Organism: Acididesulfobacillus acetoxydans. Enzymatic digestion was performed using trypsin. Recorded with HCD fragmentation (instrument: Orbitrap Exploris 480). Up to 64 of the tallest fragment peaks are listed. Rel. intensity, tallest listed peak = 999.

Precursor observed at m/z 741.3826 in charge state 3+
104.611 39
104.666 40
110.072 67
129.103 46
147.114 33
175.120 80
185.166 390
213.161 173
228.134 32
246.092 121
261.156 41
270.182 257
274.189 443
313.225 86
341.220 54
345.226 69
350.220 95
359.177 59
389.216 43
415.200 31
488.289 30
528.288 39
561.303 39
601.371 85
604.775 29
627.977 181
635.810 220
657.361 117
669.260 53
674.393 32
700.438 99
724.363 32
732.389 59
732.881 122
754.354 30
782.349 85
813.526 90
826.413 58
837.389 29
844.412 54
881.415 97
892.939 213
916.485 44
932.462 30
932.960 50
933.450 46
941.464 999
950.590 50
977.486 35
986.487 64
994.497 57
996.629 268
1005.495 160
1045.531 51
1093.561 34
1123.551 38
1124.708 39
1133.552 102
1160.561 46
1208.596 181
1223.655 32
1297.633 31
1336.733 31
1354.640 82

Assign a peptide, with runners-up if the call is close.
LVGAPPGYIGHDEGGQLTDAVR [very strong, 99%]

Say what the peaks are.
941.464 y18(2+); 274.189 y2; 185.166 a2; 270.182 b3; 892.939 y17(2+); 213.161 b2; 1005.495 y20(2+); 657.361 y6-17; 313.225 a4; 1354.640 y13; 175.120 y1; 345.226 y3; 110.072 immonium H; 341.220 b4; 844.412 y16(2+); 1045.531 y10; 932.960 y18-18(2+) M+1; 1160.561 y11; 916.485 y9; 561.303 y5; 528.288 internal PPGYI; 228.134 internal VGA; 674.393 y6; 415.200 internal PPGY; 932.462 y18-18(2+)
Further peaks fit a co-eluting peptide: VIHFDVDPAEVNK [z=2] - 147.114 y1; 261.156 y2; 350.220 b3; 826.413 b7; 986.487 y9; 1123.551 b10; 1133.552 y10